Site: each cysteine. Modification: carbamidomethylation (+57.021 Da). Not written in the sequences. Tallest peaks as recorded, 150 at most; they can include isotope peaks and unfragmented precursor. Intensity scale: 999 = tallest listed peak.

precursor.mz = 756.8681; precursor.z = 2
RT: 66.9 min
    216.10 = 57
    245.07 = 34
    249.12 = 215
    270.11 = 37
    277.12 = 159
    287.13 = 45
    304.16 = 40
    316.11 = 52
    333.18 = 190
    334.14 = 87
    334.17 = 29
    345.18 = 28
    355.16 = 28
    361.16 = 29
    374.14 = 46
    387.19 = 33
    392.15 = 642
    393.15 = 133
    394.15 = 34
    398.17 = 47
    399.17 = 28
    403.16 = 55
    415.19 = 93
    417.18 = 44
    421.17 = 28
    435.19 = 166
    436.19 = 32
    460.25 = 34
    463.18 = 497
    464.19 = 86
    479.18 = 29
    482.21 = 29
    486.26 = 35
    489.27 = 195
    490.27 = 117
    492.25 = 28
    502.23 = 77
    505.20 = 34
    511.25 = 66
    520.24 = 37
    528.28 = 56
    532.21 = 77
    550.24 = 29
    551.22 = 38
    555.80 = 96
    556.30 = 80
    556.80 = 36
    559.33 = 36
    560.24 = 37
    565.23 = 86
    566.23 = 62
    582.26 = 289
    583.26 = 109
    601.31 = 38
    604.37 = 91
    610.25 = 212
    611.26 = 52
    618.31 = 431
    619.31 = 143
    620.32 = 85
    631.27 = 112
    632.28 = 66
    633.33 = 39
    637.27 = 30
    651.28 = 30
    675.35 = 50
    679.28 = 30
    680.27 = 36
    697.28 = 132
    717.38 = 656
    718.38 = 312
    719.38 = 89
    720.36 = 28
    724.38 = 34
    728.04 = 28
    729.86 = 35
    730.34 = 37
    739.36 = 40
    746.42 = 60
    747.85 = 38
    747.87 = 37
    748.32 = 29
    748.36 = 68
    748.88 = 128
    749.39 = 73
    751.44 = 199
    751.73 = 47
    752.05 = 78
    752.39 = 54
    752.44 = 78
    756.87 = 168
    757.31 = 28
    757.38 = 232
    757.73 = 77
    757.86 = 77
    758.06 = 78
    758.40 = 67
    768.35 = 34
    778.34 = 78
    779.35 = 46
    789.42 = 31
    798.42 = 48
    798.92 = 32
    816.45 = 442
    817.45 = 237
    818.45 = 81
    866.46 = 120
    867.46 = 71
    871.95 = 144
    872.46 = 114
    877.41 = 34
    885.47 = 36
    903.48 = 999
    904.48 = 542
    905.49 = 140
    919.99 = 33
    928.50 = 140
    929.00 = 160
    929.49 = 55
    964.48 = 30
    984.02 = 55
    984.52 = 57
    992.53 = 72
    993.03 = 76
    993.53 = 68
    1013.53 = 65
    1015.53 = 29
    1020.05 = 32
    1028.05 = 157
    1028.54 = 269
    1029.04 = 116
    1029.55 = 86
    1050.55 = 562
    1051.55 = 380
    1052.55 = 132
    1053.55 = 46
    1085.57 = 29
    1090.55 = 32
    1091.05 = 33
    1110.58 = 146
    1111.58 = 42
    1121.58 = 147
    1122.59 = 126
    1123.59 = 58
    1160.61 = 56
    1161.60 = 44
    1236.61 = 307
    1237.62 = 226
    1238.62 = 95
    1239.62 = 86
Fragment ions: nothing assigned
Peptide: unassigned
Measured neutral mass: 1511.722 Da

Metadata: The sample was sourced from Adineta vaga. Conditions of this sample: material: whole animal soluble protein extract. Enzyme: trypsin. Which instrument? timsTOF Pro.